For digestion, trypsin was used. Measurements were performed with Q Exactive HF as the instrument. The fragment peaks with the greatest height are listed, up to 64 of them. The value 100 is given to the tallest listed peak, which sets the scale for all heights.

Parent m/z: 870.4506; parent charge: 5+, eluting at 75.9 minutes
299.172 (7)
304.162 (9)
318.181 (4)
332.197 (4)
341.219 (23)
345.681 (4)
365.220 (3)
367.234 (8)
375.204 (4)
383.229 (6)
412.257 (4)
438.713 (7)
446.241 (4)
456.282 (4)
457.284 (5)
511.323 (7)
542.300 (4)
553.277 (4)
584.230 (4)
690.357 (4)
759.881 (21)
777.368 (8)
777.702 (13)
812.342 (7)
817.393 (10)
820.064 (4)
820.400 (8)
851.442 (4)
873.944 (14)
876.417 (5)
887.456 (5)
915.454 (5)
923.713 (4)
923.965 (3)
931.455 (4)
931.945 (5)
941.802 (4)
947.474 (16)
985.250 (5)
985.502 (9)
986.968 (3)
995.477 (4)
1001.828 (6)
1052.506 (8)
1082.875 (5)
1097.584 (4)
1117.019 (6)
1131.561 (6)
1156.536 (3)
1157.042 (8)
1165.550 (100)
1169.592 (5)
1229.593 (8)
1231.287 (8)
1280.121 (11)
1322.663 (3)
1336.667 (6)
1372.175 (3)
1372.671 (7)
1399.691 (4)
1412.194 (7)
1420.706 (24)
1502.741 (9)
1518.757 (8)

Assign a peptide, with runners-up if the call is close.
1) LNLAFVANLFNKYPALTKPENQDIDWTLLEGETREER (prob. 99%)

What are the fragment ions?
- y(2), 304.16
- y(5), 690.36
- y(5)^2, 345.68
- y(7), 876.42
- y(7)^2, 438.71
- y(12), 1518.76
- y(12)^2, 759.88
- y(13)^2, 817.39
- y(14)^2, 873.94
- y(15)^2, 931.46
- y(16)^2, 995.48
- y(17)^2, 1052.51
- y(18)^2, 1117.02
- y(19)^2, 1165.55
- y(19)^3, 777.37
- y(20)^2, 1229.59
- y(20)^3, 820.06
- y(21)^2, 1280.12
- y(22)^2, 1336.67
- y(23)^2, 1372.18
- y(24)^2, 1420.71
- y(24)^3, 947.47
- y(25)^3, 1001.83
- y(28)^3, 1131.56
- b(3), 341.22
- b(4), 412.26
- y(16)-NH3^2, 986.97
- y(19)-H2O^2, 1156.54
- y(19)-NH3^2, 1157.04
- y(24)-NH3^2, 1412.19
- b(5)-NH3, 542.30
- internal NLA, 299.17
- internal AFV, 318.18
- internal LAF, 332.20
- internal NLF, 375.20
- internal PALT, 383.23
- internal NLAF, 446.24
- internal PALTK, 511.32
- internal FNKY, 553.28
- internal PENQD, 584.23
- y(19)^3 M+1, 777.70
- y(20)^3 M+1, 820.40
- y(23)^2 M+1, 1372.67

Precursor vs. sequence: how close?
The error is -0.2 ppm relative to the theoretical m/z of 870.4508.

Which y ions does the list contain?
y2, y5, y7, y12, y13, y14, y15, y16, y17, y18, y19, y20, y21, y22, y23, y24, y25 and y28.